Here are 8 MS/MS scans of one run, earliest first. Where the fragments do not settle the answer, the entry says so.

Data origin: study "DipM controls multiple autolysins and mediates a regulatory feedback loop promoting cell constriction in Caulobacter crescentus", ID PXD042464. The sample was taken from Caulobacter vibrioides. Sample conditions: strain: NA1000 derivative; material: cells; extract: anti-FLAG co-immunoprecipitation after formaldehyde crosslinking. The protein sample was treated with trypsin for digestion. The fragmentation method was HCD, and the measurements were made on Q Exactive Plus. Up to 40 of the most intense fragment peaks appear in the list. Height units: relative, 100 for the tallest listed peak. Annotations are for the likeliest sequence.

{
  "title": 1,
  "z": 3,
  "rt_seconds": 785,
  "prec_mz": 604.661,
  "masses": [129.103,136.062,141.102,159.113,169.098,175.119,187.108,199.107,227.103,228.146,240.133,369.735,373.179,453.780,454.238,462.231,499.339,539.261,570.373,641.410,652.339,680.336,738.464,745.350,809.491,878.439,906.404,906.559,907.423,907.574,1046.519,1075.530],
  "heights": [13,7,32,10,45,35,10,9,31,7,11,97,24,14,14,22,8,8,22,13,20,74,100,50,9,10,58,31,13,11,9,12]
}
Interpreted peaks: y_1 (175.119); y_4 (499.339); y_5 (570.373); y_6 (641.410); y_7 (738.464); y_7²⁺ (369.735); y_9 (906.559); y_9²⁺ (453.780); b_2 (228.146); b_4 (454.238); b_6 (680.336); int(PA-CO) (141.102); int(PA) (169.098); int(PE-CO) (199.107); int(PE) (227.103); int(APA) (240.133)
Putative peptide: ARPEPEPEPAPAAKPVR
P(correct): 0.90
Chemical formula: C80H130N24O24
Monoisotopic mass: 1810.9690 Da
Share of listed intensity explained: 66%
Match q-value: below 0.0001
Organism: Caulobacter vibrioides
Likely also present: TAHQTIESQAPADTADR/3 at m/z 604.62, with y_4 (462.231); b_5 (539.261); b_6 (652.339); y_7 (745.350)

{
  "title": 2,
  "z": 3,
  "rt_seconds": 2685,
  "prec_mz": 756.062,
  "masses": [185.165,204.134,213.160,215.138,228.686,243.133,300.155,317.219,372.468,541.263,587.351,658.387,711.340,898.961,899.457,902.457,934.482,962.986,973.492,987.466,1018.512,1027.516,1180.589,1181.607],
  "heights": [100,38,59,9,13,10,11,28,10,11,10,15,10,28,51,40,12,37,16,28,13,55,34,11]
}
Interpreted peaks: y_2 (204.134); y_3 (317.219); y_6 (587.351); y_7 (658.387); y_9 (902.457); y_10 (973.492); y_18²⁺ (898.961); y_19²⁺ (934.482); y_20²⁺ (962.986); y_21²⁺ (1027.516); b_2 (213.160); b_12 (1180.589); y_21-H2O²⁺ (1018.512); a_2 (185.165); int(LE-CO) (215.138); int(LE) (243.133); int(LEG) (300.155); y_18²⁺ 13C (899.457)
Putative peptide: VLEGAPAREGAEIADEAGNVIGK
P(correct): 0.99
Chemical formula: C96H160N28O35
Monoisotopic mass: 2265.1601 Da
Share of listed intensity explained: 87%
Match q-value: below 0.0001
Organism: Caulobacter vibrioides

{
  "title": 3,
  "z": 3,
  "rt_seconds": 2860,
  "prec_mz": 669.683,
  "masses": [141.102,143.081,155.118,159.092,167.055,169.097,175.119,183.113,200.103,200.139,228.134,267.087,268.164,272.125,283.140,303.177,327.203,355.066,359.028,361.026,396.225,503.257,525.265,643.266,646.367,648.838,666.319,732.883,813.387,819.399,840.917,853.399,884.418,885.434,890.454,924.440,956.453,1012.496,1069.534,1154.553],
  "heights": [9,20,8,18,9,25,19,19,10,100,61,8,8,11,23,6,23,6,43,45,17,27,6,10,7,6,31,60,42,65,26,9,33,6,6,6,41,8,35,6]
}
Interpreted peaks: y_1 (175.119); y_7 (819.399); y_8 (956.453); y_9 (1069.534); y_11²⁺ (648.838); y_13²⁺ (732.883); y_15²⁺ (840.917); y_16²⁺ (890.454); b_2 (228.134); b_3 (327.203); b_4-H2O (396.225); b_5-H2O (525.265); a_2 (200.139); int(PA-CO) (141.102); int(AA) (143.081); int(PA) (169.097); int(PAN) (283.140); int(PANILH) (646.367)
Putative peptide: NLVSEPANILHPEEFAAR
P(correct): 0.90
Chemical formula: C89H139N25O28
Monoisotopic mass: 2006.0221 Da
Share of listed intensity explained: 60%
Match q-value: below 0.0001
Organism: Caulobacter vibrioides

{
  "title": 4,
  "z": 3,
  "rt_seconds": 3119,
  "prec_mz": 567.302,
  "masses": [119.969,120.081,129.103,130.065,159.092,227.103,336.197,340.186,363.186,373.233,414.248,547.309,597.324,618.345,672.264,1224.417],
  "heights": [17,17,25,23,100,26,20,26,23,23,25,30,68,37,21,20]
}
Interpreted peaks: y_3 (363.186); y_5 (547.309); y_6 (618.345); b_5 (597.324); y_1-H2O (129.103); int(EP) (227.103); int(PEI) (340.186); imm. W (159.092)
Putative peptide: KEPEILEGWAALSEK
P(correct): 0.90
Chemical formula: C77H122N18O25
Monoisotopic mass: 1698.8829 Da
Share of listed intensity explained: 67%
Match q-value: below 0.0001
Organism: Caulobacter vibrioides

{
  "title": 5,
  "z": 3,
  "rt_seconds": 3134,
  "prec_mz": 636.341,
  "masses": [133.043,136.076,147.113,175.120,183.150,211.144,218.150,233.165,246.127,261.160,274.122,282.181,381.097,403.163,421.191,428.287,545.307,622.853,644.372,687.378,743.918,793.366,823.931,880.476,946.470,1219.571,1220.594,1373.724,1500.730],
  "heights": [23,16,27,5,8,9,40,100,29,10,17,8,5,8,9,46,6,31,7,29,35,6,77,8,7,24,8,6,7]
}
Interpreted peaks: y_1 (147.113); y_2 (218.150); y_4 (428.287); y_11²⁺ (622.853); y_12²⁺ (687.378); y_13²⁺ (743.918); y_14²⁺ (823.931); y_15²⁺ (880.476); b_2 (261.160); b_3 (421.191); a_2 (233.165); int(PL-CO) (183.150); int(PL) (211.144); int(LC(+57.02)-CO) (246.127); int(LC(+57.02)) (274.122); int(PLA) (282.181); int(C(+57.02)LE) (403.163); imm. C(cam) (133.043)
Putative peptide: FLC(+57.02)LEFSRPVTEPLAK
P(correct): 0.99
Chemical formula: C88H139N21O24S
Monoisotopic mass: 1906.0023 Da
Share of listed intensity explained: 84%
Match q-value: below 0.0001
Organism: Caulobacter vibrioides

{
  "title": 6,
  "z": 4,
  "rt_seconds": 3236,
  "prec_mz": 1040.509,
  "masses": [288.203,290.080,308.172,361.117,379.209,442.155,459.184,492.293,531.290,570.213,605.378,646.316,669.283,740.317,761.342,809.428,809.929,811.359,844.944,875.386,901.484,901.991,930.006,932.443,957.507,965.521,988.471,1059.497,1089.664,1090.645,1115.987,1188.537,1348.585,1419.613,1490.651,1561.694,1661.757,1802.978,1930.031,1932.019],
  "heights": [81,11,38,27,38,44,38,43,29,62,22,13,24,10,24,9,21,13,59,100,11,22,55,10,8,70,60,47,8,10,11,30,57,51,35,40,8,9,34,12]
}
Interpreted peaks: y_2 (288.203); y_4 (531.290); y_5 (646.316); y_6 (761.342); y_7 (875.386); y_8 (988.471); y_9 (1059.497); y_11 (1348.585); y_12 (1419.613); y_13 (1490.651); y_14 (1561.694); b_3 (308.172); b_4 (379.209); b_5 (492.293); b_6 (605.378); b_10 (1089.664); b_15²⁺ (809.428); b_16²⁺ (844.944); b_17²⁺ (901.484); b_18²⁺ (930.006); b_19 (1930.031); b_19²⁺ (965.521); y_32-H2O²⁺ (1661.757); int(C(+57.02)E) (290.080); int(AC(+57.02)E) (361.117); int(PGDGD) (442.155); int(PGDGDQ) (570.213); b_17²⁺ 13C (901.991)
Putative peptide: GHIAILTLNRPDAMNALGAPGDGDQVAAAC(+57.02)EAINDDQDIR
P(correct): 0.99
Chemical formula: C172H280N54O62S2
Monoisotopic mass: 4157.9859 Da
Share of listed intensity explained: 85%
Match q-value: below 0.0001
Organism: Caulobacter vibrioides

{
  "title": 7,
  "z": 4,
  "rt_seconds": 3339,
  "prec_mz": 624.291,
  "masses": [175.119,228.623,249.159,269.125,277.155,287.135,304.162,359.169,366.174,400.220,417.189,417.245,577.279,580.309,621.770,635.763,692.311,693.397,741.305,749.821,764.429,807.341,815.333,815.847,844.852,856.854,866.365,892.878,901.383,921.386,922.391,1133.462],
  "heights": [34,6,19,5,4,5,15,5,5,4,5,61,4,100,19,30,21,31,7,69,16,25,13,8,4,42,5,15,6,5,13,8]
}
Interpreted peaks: y_1 (175.119); y_2 (304.162); y_3 (417.245); y_4 (580.309); y_5 (693.397); y_6 (764.429); b_3 (359.169); b_5 (692.311); b_6 (807.341); b_7 (921.386); b_9 (1133.462); b_10²⁺ (635.763); b_12²⁺ (749.821); b_13²⁺ (815.333); b_15²⁺ (901.383); y_2-NH3 (287.135); y_3-NH3 (400.220); b_12-NH3²⁺ (741.305); b_14-H2O²⁺ (856.854); b_15-NH3²⁺ (892.878); int(LY-CO) (249.159); int(LY) (277.155); int(DHI) (366.174)
Putative peptide: SRDWFDNPDHIDMTALYLER
P(correct): 0.99
Chemical formula: C110H160N30O35S
Monoisotopic mass: 2493.1383 Da
Share of listed intensity explained: 89%
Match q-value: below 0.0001
Organism: Caulobacter vibrioides

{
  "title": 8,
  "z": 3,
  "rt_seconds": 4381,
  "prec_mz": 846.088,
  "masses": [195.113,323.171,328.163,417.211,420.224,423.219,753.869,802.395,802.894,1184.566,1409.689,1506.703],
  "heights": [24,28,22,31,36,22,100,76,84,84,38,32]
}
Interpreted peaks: y_3 (423.219); y_10 (1184.566); y_13 (1409.689); y_14 (1506.703); y_14²⁺ (753.869); y_15²⁺ (802.395); int(PP) (195.113); int(PPGA) (323.171); int(APTF) (417.211); int(PPPGA) (420.224); y_15²⁺ 13C (802.894)
Putative peptide: VSTASAPTFAPPPGAPMSFADIFEK
P(correct): 0.60
Other contenders: another sequence or form 0.40